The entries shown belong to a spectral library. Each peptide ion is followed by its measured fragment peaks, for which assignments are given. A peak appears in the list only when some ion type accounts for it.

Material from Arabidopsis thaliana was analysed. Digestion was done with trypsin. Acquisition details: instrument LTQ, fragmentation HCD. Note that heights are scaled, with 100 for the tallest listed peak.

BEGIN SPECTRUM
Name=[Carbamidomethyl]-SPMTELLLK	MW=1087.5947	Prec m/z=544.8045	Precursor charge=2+
129.102  100 = y1-H2O
130.086  45 = y1-NH3
147.112  63 = y1
260.197  23 = y2
472.777  16 = y8++
716.453  26 = y6
830.463  14 = y7-NH3
847.494  36 = y7
944.539  15 = y8
END SPECTRUM
Probability correct: 0.90